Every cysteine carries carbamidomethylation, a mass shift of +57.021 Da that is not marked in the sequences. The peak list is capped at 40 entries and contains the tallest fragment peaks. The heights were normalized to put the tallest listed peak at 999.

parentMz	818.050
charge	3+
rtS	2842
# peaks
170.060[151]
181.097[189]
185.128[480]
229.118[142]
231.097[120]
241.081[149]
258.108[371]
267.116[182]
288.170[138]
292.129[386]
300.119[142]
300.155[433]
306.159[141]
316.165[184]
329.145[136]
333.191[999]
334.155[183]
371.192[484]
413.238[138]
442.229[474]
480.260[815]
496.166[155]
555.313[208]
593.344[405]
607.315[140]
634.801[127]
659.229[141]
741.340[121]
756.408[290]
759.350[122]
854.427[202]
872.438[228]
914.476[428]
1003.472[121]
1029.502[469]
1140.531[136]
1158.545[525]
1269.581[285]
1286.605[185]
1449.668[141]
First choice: LAIDAASTEMYQEDGTYLFWK, probability 98%
Modified residues: none
Chemical formula: C112H162N24O36S
Intensity explained: 79%
Cleavages seen: 13 of 20
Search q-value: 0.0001
Source protein: Enolase (eno, A3DBQ5)
Position in protein: 242-262
Organism: Acetivibrio thermocellus
Neutral mass: 2451.128 Da
Order not shown by the fragments: L1-A2, I3-D4, S7-E9, G15-T16, W20-K21
Peaks accounted for:
y2: 333.191
y3: 480.260
y9: 1158.545
internal AIDA: 371.192
b2: 185.128
y8: 1029.502
internal AID: 300.155
y7: 914.476
y4: 593.344
internal YQ: 292.129
internal QE: 258.108
y5: 756.408
y10-NH3: 1269.581
b9: 872.438
b6: 555.313
b9-H2O: 854.427
y10: 1286.605
y2-NH3: 316.165
internal FW: 334.155
internal ID: 229.118
y11: 1449.668
internal FW-CO: 306.159
b4: 413.238
y9-H2O: 1140.531
y10-H2O^2: 634.801
b10: 1003.472
internal TE: 231.097

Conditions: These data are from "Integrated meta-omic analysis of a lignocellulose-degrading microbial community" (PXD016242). Sample conditions: organism: SEM1b microbial consortium (Ruminiclostridium thermocellum, Coprothermobacter proteolyticus, Methanothermobacter thermautotrophicus and others); material: cells from culture; medium: spruce cellulose medium; time: 18 h. Digestion was done with trypsin. For these measurements the instrument was Q Exactive and fragmentation was done by HCD.